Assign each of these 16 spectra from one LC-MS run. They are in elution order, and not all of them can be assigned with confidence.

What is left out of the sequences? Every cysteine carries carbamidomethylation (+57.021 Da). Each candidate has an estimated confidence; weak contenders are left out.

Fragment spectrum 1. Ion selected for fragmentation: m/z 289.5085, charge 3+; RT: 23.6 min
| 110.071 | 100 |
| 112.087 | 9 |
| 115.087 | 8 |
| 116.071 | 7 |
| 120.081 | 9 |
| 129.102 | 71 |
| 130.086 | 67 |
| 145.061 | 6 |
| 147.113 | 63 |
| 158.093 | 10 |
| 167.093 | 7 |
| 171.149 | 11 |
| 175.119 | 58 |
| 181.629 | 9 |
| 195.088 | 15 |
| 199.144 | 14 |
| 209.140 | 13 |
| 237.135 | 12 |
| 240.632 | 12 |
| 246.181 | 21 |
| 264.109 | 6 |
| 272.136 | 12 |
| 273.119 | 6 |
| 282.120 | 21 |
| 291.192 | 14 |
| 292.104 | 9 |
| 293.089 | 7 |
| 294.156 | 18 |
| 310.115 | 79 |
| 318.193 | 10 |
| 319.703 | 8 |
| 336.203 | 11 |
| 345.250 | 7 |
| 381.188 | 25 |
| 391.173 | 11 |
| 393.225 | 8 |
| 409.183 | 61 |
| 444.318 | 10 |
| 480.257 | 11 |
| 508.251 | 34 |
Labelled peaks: nothing assigned
Peptide call: no confident match

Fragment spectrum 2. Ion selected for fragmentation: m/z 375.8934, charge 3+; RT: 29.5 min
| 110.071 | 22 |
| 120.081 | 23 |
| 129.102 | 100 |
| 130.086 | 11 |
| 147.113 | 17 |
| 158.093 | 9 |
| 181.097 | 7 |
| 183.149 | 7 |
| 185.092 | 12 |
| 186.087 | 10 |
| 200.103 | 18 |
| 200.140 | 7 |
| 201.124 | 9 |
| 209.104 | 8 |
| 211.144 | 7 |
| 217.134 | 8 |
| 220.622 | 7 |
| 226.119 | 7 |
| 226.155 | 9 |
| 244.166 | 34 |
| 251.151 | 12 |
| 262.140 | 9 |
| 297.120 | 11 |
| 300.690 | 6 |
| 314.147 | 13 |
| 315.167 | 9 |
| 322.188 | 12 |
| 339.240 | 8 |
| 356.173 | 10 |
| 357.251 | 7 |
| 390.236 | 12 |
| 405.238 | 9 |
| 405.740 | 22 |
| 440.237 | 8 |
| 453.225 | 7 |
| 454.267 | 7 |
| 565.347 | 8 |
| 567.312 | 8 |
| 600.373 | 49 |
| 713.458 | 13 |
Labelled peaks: y1-H2O = 129.102 | y5 = 600.373 | y1 = 147.113 | int. NAQ = 314.147 | y6 = 713.458 | y3 = 390.236 | y1-NH3 = 130.086 | y2 = 262.140 | int. PLK = 339.240 | int. PLKD = 454.267 | y5 2+ = 300.690
Peptide call: VNAQLPLKDK (confidence 0.99)
Explained intensity: 43% | Organism: Cricetulus griseus | Stretches of unproven order: V1-Q4, P6-L7

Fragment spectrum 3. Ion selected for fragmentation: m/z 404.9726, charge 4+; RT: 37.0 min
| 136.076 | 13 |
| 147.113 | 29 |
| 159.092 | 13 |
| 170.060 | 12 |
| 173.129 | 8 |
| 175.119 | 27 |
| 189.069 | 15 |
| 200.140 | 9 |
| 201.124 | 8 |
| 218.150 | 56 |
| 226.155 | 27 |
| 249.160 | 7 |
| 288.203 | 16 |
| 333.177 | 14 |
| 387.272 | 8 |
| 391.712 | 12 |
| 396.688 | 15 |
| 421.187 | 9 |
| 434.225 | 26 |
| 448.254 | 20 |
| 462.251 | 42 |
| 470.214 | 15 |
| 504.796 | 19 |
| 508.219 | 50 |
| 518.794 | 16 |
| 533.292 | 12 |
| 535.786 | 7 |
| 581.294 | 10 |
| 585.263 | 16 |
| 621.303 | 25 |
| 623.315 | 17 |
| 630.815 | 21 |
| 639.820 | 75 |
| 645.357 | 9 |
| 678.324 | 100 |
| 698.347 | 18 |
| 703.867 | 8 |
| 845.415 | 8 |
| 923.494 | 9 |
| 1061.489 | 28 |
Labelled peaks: y11 2+ = 639.820 | y2 = 218.150 | b8 2+ = 462.251 | y1 = 147.113 | y4 = 434.225 | y11-H2O 2+ = 630.815 | int. PSRDEL = 698.347 | b9 2+ = 518.794 | int. PSRDE = 585.263 | y3 = 333.177 | y5 = 581.294 | b8 = 923.494 | y2-H2O = 200.140 | y12 2+ = 703.867 | y2-NH3 = 201.124
Peptide call: IPKPSRDELFTDAK (confidence 0.99)
Explained intensity: 42% | Organism: Cricetulus griseus | Stretches of unproven order: I1-P2, P4-E8

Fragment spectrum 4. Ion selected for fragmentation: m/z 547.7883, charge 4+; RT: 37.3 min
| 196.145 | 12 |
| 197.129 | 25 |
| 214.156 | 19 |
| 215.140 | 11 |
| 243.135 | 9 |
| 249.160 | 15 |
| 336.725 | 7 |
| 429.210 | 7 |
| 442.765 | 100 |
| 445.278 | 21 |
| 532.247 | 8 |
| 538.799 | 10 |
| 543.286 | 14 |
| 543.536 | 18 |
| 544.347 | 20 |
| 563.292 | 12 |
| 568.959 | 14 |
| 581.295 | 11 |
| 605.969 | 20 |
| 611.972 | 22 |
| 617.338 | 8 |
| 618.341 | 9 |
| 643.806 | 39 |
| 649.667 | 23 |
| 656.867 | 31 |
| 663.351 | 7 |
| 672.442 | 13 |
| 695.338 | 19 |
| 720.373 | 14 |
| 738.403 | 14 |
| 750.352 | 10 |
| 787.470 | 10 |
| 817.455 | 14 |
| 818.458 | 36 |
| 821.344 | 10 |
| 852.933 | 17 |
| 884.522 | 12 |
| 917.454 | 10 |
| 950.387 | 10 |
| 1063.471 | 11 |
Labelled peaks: y8 2+ = 442.765 | b11-H2O 2+ = 643.806 | y12 2+ = 656.867 | y17 3+ = 649.667 | y16 3+ = 611.972 | y4 = 445.278 | y5 = 544.347 | a2 = 214.156 | b6-H2O = 695.338 | precursor-NH3 4+ = 543.536 | y15 2+ = 852.933 | y15 3+ = 568.959 | y13 2+ = 738.403 | precursor-H2O 4+ = 543.286 | y6 = 672.442 | y8 = 884.522 | int. LE-CO = 215.140 | b5-H2O = 581.295 | y16 2+ = 917.454 | y7 = 787.470 | int. LE = 243.135 | y6 2+ = 336.725 | int. GQKD = 429.210
Peptide call: QILEDNYGQKDPDKVAQVK (confidence 0.99)
Explained intensity: 67% | Organism: Cricetulus griseus | Stretches of unproven order: Q1-I2, D5-N6, G8-D11, A16-K19

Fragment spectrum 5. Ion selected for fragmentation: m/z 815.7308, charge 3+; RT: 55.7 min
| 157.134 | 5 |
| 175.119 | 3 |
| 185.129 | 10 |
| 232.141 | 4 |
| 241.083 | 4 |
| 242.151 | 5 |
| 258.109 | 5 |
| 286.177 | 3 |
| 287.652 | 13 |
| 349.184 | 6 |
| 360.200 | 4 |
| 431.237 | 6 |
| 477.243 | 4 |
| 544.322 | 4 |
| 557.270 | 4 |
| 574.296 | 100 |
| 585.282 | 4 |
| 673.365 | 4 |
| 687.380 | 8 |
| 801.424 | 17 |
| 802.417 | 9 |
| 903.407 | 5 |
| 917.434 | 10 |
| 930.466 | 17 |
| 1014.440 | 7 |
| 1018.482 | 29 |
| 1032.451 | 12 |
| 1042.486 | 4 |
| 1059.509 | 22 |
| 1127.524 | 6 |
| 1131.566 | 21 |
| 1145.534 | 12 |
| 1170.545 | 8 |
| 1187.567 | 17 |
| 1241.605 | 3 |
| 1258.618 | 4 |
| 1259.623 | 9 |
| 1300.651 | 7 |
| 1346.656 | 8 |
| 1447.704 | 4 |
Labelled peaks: y5 = 574.296 | y9 = 1059.509 | y8 = 930.466 | y10 = 1187.567 | y7 = 801.424 | y5 2+ = 287.652 | b10 = 1032.451 | b11 = 1145.534 | b2 = 185.129 | y10-NH3 = 1170.545 | y6 = 687.380 | b10-H2O = 1014.440 | y11 = 1300.651 | b11-H2O = 1127.524 | y3 = 349.184 | int. IQ = 242.151 | a2 = 157.134 | int. QE = 258.109 | b9 = 903.407 | y4 = 477.243 | y10-H2O 2+ = 585.282 | b12 = 1258.618 | y5-NH3 = 557.270 | y9-NH3 = 1042.486 | a3 = 286.177 | y1 = 175.119
Peptide call: LAETETGNSEIIQEENIPQSSR (confidence 0.99)
Explained intensity: 72% | Stretches of unproven order: L1-A2, E3-S9
Probably co-isolated: ALTSQLTDEELAQGR [z=2] - y2 = 232.141 | y3 = 360.200 | y4 = 431.237 | y5 = 544.322 | y6 = 673.365 | y8 = 917.434 | y9 = 1018.482 | y10 = 1131.566 | y11 = 1259.623 | y12 = 1346.656 | y13 = 1447.704

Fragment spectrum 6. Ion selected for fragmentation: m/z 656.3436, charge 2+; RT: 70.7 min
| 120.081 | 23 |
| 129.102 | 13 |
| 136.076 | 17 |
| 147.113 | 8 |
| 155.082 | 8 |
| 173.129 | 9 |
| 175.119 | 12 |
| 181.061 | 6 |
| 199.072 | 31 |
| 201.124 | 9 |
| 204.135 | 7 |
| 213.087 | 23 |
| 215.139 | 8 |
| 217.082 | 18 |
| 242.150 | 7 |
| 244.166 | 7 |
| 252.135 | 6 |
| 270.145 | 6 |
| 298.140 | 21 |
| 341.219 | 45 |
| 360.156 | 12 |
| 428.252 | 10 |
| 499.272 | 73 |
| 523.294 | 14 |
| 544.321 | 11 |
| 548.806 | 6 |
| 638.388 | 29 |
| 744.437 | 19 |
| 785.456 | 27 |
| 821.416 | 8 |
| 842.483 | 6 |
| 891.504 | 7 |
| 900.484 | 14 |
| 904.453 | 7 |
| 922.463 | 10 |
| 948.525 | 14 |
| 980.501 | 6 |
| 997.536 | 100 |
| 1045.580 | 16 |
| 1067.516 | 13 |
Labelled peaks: nothing assigned
Peptide call: not identified
Part of the spectrum fits: ESVPDFPLSPPK [z=2] - y1 = 147.113 | b2 = 217.082 | y2 = 244.166 | y3 = 341.219 | y4 = 428.252 | y6 = 638.388 | y7 = 785.456 | y8 = 900.484 | y9 = 997.536

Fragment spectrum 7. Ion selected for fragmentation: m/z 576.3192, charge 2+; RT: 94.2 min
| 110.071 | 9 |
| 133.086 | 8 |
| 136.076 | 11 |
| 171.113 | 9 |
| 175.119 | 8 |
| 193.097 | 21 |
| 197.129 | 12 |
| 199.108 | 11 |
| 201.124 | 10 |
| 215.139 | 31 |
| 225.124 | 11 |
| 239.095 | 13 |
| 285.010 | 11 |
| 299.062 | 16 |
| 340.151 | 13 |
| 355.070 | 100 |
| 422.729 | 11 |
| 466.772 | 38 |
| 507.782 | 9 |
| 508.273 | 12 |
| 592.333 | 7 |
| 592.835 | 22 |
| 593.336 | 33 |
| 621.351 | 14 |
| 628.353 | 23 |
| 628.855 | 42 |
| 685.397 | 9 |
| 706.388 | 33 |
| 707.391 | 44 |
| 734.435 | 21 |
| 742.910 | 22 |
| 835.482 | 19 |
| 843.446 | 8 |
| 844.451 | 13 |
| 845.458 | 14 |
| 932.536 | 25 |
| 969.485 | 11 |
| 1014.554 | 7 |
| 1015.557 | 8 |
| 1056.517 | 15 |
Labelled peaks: nothing assigned
Peptide call: no reliable match

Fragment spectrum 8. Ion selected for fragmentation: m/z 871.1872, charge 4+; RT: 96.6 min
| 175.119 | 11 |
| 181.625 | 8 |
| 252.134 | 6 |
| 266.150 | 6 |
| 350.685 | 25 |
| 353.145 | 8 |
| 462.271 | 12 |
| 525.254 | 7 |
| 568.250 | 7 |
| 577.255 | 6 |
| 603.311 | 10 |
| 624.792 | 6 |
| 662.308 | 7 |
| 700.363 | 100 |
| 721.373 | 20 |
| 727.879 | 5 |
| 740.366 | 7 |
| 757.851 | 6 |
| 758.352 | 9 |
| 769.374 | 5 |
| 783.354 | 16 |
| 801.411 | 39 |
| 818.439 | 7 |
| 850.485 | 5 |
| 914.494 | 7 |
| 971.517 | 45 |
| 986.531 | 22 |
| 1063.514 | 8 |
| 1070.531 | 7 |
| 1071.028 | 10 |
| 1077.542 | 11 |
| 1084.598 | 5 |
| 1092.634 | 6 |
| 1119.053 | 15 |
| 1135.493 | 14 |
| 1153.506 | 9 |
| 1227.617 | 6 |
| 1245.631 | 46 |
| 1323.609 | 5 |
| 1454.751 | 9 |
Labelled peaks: y6 = 700.363 | b14 = 1245.631 | y9 = 971.517 | y7 = 801.411 | y6 2+ = 350.685 | b8 = 721.373 | y22 2+ = 1119.053 | int. PPAPV = 462.271 | y1 = 175.119 | b12 = 1077.542 | y21 2+ 13C = 1071.028 | y5 = 603.311 | y14 = 1454.751 | y8 = 914.494 | y21 2+ = 1070.531 | b6 = 525.254 | b14-H2O = 1227.617 | int. PPA = 266.150 | int. PPG = 252.134 | y10 = 1084.598 | y14 2+ = 727.879
Peptide call: GAMPPAPVPTGTPAPPGPATMMPDGTLGLTPPTTER (confidence 0.90)
Explained intensity: 71% | Organism: Cricetulus griseus | Stretches of unproven order: G1-A6, P7-V8, P9-T12, P13-A14, P16-M22, P23-T26, P32-E35

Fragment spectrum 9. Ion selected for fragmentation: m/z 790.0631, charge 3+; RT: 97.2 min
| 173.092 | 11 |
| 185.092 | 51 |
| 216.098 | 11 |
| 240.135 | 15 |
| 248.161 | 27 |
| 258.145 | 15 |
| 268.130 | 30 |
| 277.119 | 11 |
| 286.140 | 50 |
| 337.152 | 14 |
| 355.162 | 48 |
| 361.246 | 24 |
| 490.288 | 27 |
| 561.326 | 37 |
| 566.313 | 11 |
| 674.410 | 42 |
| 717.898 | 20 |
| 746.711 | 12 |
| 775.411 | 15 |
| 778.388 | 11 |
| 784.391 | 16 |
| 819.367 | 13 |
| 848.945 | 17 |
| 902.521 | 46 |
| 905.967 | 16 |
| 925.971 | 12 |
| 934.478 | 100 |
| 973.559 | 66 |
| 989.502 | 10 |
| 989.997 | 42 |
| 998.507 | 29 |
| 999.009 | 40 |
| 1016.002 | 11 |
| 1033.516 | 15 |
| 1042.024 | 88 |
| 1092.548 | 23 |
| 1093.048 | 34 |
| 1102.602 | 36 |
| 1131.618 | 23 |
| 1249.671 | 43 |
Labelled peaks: y17 2+ = 934.478 | y19 2+ = 1042.024 | y9 = 973.559 | b2 = 185.092 | b3 = 286.140 | b4-H2O = 355.162 | y8 = 902.521 | y11 = 1249.671 | y18-NH3 2+ = 989.997 | y6 = 674.410 | y18 2+ 13C = 999.009 | y5 = 561.326 | y10 = 1102.602 | y20 2+ 13C = 1093.048 | b3-H2O = 268.130 | y18 2+ = 998.507 | y2 = 248.161 | y4 = 490.288 | y3 = 361.246 | y20 2+ = 1092.548 | y13 2+ = 717.898 | y15 2+ = 848.945 | y16 2+ = 905.967 | precursor-NH3 3+ = 784.391 | y19-NH3 2+ = 1033.516 | a3 = 258.145 | y14 2+ = 775.411 | b8 = 819.367 | y17-NH3 2+ = 925.971 | int. FE = 277.119 | int. SQ = 216.098 | int. AT = 173.092 | y18-H2O 2+ = 989.502
Peptide call: [Acetyl]-AATSQGNFDGKFEALDLAELTK (confidence 0.99)
Explained intensity: 92% | Organism: Cricetulus griseus | Stretches of unproven order: A1-A2, G10-K11, L15-D16, T21-K22

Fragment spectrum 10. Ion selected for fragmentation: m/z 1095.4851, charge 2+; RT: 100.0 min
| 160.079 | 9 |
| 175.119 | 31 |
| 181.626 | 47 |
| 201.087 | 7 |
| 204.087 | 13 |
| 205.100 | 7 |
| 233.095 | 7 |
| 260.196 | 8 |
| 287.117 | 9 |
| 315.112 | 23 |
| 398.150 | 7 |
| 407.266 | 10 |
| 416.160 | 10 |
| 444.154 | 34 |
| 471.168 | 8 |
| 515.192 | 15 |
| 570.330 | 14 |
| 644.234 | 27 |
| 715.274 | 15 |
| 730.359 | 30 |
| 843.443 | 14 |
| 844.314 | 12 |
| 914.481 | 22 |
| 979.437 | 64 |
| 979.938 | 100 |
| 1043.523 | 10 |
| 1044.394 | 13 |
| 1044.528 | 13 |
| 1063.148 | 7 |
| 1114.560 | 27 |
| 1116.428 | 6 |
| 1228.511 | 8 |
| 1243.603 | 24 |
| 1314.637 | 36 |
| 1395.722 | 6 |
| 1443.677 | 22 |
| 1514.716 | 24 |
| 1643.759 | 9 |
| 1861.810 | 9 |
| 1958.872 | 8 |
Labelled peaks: y17 2+ 13C = 979.938 | y17 2+ = 979.437 | y11 = 1314.637 | int. PGCE = 444.154 | y5 = 730.359 | y9 = 1114.560 | int. PGCEAE = 644.234 | y10 = 1243.603 | y13 = 1514.716 | int. PGC = 315.112 | y12 = 1443.677 | y7 = 914.481 | int. PGCEA = 515.192 | y6 = 843.443 | y4 = 570.330 | int. TPGC = 416.160 | y8 = 1043.523 | y3 = 407.266 | y14 = 1643.759 | y2 = 260.196 | int. CYF = 471.168 | b2 = 233.095 | int. EA = 201.087 | a2 = 205.100
Peptide call: MTPGCEAEAEAEAICYFIK (confidence 0.99)
Explained intensity: 72% | Stretches of unproven order: M1-T2, P3-C5, I18-K19

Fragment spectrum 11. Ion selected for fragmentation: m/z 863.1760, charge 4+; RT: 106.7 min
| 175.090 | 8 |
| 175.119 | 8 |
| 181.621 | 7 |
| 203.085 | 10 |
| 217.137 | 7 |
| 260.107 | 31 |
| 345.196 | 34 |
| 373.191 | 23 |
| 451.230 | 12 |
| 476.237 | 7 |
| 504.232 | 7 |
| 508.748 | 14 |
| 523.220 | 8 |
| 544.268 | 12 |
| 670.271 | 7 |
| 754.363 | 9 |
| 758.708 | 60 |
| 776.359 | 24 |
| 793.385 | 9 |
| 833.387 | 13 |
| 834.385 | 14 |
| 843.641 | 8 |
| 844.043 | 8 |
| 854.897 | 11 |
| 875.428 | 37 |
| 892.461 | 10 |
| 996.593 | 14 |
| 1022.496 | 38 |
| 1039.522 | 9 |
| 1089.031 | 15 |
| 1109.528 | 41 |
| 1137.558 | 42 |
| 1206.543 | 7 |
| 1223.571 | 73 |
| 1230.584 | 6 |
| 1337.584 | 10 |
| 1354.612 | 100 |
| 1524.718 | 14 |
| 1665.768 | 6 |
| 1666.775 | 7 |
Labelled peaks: y21 3+ = 758.708 | y21 2+ = 1137.558 | y20 2+ = 1089.031 | b7 = 834.385 | y15 2+ = 833.387 | y8-NH3 = 793.385 | y15 13C = 1666.775 | a2 = 217.137 | y15 = 1665.768 | y11 = 1230.584
Peptide call: MLNFQEAVTAAPPMGLLPNSHYEQVMTAFGGK (confidence 0.60)

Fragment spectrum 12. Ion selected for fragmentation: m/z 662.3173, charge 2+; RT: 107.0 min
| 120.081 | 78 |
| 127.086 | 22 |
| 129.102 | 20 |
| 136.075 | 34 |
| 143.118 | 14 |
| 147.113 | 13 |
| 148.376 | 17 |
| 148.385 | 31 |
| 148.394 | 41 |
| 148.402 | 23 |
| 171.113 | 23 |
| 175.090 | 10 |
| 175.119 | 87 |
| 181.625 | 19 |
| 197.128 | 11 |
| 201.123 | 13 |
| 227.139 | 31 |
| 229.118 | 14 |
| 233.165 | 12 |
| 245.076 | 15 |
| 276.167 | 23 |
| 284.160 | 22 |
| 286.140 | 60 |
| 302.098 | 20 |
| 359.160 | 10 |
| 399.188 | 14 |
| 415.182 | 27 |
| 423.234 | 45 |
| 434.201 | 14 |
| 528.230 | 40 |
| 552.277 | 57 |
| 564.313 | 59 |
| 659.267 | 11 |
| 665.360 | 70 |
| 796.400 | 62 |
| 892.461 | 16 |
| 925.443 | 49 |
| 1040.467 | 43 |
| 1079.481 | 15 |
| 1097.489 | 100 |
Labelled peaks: y9 = 1097.489 | y1 = 175.119 | F immonium = 120.081 | y5 = 665.360 | y6 = 796.400 | int. LGD = 286.140 | y4 = 552.277 | y7 = 925.443 | y3 = 423.234 | y8 = 1040.467 | b5 = 528.230 | b2 = 227.139 | int. LGDE = 415.182 | y2 = 276.167 | int. LG = 171.113 | b3 = 284.160 | int. GDE = 302.098 | y9-H2O = 1079.481 | int. DE = 245.076 | int. LG-CO = 143.118 | b4 = 399.188 | b6 = 659.267
Peptide call: [Acetyl]-ALGDEMLEFTR (confidence 0.99)
Explained intensity: 71% | Organism: Cricetulus griseus | Stretches of unproven order: A1-L2

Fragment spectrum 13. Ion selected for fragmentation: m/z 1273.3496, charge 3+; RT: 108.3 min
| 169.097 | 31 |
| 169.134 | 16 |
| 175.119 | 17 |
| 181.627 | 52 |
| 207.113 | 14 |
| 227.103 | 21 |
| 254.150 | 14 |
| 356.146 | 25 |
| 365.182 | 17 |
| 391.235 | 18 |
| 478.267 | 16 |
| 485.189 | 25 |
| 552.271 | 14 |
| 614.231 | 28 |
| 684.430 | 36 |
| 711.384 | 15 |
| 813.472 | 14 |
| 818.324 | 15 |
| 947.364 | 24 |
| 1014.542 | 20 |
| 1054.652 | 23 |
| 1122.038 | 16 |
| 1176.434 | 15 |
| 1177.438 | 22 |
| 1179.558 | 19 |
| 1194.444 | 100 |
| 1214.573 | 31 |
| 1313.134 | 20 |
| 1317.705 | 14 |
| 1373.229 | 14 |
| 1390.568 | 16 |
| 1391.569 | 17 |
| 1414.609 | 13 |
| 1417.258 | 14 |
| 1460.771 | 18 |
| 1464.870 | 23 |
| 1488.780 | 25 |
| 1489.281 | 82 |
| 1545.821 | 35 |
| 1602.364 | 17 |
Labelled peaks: y29 2+ 13C = 1489.281 | y6 = 684.430 | y29 2+ = 1488.780 | y9 = 1054.652 | y13 = 1464.870 | b7-H2O = 711.384 | a2 = 207.113 | y7 = 813.472
Peptide call: SFQGPVLIGSAQGGVNIEDVAAENPEAILKEPVDIIK (confidence 0.60)

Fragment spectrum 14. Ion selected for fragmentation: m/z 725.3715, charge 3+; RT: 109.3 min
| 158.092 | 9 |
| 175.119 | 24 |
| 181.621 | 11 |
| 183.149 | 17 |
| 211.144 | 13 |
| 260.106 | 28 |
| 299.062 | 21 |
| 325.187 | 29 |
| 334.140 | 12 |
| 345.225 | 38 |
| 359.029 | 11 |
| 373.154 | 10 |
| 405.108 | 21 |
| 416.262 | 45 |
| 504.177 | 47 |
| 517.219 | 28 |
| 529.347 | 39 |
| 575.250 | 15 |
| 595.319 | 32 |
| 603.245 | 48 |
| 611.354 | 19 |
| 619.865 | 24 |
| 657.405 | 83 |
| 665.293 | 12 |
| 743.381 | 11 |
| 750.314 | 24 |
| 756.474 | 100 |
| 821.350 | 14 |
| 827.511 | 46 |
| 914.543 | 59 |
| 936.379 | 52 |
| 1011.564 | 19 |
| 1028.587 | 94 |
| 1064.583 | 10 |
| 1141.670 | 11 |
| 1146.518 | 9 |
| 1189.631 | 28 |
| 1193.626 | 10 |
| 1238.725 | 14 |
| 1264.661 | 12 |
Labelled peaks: y7 = 756.474 | y10 = 1028.587 | y6 = 657.405 | y9 = 914.543 | b8 = 936.379 | b5 = 603.245 | b4 = 504.177 | y8 = 827.511 | y4 = 416.262 | y5 = 529.347 | y3 = 345.225 | int. PLN = 325.187 | b2 = 260.106 | y1 = 175.119 | b6 = 750.314 | y12 2+ = 619.865 | int. CED = 405.108 | y10-NH3 = 1011.564 | y12-NH3 2+ = 611.354 | int. PL-CO = 183.149 | a5 = 575.250 | b7 = 821.350 | y12 = 1238.725 | int. PL = 211.144 | int. FAD = 334.140 | y11 = 1141.670 | b10 = 1146.518 | y1-NH3 = 158.092
Peptide call: VCEDVFADPLNSAVQLAGLR (confidence 0.99)
Explained intensity: 83% | Stretches of unproven order: V1-C2, E3-D4, G18-L19

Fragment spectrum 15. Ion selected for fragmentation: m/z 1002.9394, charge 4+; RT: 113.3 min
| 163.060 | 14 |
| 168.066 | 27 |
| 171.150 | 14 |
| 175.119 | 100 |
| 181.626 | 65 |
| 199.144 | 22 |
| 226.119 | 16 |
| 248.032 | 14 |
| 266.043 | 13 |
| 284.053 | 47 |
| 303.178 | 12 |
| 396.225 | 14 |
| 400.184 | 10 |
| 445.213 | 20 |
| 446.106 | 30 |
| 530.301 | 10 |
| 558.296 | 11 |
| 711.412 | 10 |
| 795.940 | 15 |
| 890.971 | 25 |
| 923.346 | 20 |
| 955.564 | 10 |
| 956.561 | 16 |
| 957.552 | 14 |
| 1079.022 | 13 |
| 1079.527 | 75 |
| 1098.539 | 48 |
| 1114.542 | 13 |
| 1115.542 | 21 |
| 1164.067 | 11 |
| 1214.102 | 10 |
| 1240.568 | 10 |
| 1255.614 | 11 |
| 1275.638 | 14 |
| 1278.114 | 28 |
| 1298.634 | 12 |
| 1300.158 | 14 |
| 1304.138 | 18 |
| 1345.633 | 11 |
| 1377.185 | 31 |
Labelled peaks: nothing assigned
Peptide call: none found

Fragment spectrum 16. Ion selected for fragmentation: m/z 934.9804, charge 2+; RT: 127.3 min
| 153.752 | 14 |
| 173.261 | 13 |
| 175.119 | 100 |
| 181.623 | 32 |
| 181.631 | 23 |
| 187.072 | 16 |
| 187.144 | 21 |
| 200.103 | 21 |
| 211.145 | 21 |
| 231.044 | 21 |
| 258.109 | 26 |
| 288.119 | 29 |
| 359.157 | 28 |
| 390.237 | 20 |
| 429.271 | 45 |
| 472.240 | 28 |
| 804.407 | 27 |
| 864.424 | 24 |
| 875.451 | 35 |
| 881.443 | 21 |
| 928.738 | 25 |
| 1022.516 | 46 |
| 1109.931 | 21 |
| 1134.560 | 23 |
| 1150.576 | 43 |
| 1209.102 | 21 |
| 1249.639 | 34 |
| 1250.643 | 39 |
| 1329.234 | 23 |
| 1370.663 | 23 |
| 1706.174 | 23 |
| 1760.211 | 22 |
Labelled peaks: nothing assigned
Peptide call: unknown
Part of the spectrum fits: ITGEAFVQFASQELAEK [z=2] - b5 = 472.240 | y7 = 804.407 | y8 = 875.451 | y9 = 1022.516 | y10 = 1150.576 | y11 = 1249.639

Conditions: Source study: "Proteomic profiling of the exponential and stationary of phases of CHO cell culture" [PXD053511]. The biological source of the sample is Cricetulus griseus. A non-antibody-producing CHO-K1GS cell line was grown in shake flasks to compare the proteome of exponential and stationary growth phases. Cells were harvested at 96 h (exponential, n = 4 flasks) and at 168 h (stationary, n = 4 flasks) after seeding. Sample details: strain: CHO-K1GS (non-antibody producing); material: cell pellet; medium: CD FortiCHO with 4 mM L-glutamine; treatment: cycloheximide before harvest; dose: 100 µg/ml for 5 min; time: 96 h (exponential phase). Protease used: trypsin. Instrument: Orbitrap Eclipse, HCD.